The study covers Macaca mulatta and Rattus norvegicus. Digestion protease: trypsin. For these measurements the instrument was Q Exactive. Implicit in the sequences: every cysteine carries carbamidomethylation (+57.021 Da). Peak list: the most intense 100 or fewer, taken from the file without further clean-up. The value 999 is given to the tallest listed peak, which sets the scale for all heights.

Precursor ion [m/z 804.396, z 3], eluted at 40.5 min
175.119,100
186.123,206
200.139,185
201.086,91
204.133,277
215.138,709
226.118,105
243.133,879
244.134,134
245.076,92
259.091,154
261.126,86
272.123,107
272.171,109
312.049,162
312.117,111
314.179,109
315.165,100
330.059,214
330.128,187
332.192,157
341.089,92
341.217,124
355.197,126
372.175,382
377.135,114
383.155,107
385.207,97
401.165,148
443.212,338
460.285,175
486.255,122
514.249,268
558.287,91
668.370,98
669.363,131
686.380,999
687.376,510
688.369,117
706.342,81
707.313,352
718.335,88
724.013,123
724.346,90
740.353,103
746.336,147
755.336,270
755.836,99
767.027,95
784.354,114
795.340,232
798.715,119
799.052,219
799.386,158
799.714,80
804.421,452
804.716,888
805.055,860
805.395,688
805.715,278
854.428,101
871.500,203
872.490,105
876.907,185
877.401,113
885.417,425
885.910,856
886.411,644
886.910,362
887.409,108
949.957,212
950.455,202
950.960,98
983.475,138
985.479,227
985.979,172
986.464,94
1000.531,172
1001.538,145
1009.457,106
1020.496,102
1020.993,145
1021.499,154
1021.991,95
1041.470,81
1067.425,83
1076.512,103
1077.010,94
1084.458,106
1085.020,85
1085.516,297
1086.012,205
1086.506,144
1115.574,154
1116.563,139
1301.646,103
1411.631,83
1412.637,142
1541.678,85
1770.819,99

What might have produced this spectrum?
LEEAAKPDEQGQDEGKPEKQGK [very high]

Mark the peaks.
m/z 204.133: y2
m/z 332.192: y3
m/z 460.285: y4
m/z 686.380: y6
m/z 871.500: y8
m/z 1000.531: y9
m/z 1115.574: y10
m/z 558.287: y10++
m/z 885.417: y16++
m/z 1020.496: y19++
m/z 1085.020: y20++
m/z 243.133: b2
m/z 372.175: b3
m/z 443.212: b4
m/z 514.249: b5
m/z 854.428: b8
m/z 983.475: b9
m/z 1411.631: b13
m/z 186.123: y2-H2O
m/z 314.179: y3-H2O
m/z 315.165: y3-NH3
m/z 668.370: y6-H2O
m/z 706.342: y13-NH3++
m/z 876.907: y16-NH3++
m/z 1076.512: y20-NH3++
m/z 215.138: a2
m/z 486.255: a5
m/z 798.715: parent-NH3+++
m/z 200.139: internal-AK
m/z 201.086: internal-EA
m/z 245.076: internal-DE
m/z 259.091: internal-EE
m/z 272.123: internal-EAA
m/z 312.117: internal-EEA-H2O
m/z 330.128: internal-EEA
m/z 355.197: internal-KPE
m/z 401.165: internal-EEAA
m/z 244.134: b2 iso1
m/z 799.052: parent-NH3+++ iso1
m/z 799.386: parent-NH3+++ iso2
m/z 799.714: parent-NH3+++ iso3
m/z 877.401: y16-NH3++ iso1
m/z 1001.538: y9 iso1
m/z 1020.993: y19++ iso1
m/z 1021.499: y19++ iso2
m/z 1077.010: y20-NH3++ iso1
m/z 1412.637: b13 iso1

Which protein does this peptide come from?
Transcription elongation factor A like 3 (Tceal6, M0RBL8, Rattus norvegicus), residues 48 to 69.

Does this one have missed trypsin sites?
1, located after K19.